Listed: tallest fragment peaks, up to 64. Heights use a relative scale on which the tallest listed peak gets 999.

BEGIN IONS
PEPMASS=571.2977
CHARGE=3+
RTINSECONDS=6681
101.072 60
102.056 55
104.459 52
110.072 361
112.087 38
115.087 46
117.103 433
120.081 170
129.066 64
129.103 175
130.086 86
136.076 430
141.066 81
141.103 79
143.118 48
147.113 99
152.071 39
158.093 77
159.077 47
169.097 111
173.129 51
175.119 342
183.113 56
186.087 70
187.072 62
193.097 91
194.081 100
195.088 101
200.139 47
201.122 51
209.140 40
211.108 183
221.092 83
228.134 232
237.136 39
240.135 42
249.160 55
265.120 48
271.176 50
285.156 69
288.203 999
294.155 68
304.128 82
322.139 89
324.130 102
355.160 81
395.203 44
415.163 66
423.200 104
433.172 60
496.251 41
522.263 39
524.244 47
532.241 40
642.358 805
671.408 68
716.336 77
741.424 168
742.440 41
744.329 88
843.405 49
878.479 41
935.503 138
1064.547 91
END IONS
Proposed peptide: VQGYTVEGHVPAADIR - 0.99
Matched intensity: 73%
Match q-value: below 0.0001
Species: Bordetella bronchiseptica
Neutral mass: 1710.871 Da
Peaks accounted for:
mz,ion
175.119,y1
288.203,y2
642.358,y6
741.424,y7
878.479,y8
935.503,y9
1064.547,y10
228.134,b2
285.156,b3
158.093,y1-NH3
271.176,y2-NH3
211.108,b2-NH3
532.241,b5-NH3
200.139,a2
141.103,internal-PA-CO
159.077,internal-EG-CO
169.097,internal-PA
173.129,internal-TV-CO
183.113,internal-TV-H2O
186.087,internal-QG
187.072,internal-EG
193.097,internal-GY-CO
195.088,internal-GH
201.122,internal-TV
209.140,internal-HV-CO
221.092,internal-GY
237.136,internal-HV
240.135,internal-PAA
265.120,internal-YT
294.155,internal-GHV
304.128,internal-GYT-H2O
322.139,internal-GYT
324.130,internal-EGH
355.160,internal-PAAD
423.200,internal-VEGH
101.072,imm(Q)
102.056,imm(E)
110.072,imm(H)
112.087,imm(R-NH3)
136.076,imm(Y)

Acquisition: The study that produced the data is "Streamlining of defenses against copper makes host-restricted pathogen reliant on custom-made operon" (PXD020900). The sample under study is from Bordetella bronchiseptica. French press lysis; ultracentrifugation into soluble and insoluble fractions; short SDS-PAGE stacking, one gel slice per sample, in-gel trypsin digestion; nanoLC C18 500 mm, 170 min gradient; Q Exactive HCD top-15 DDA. Digested with trypsin. Recorded on Q Exactive.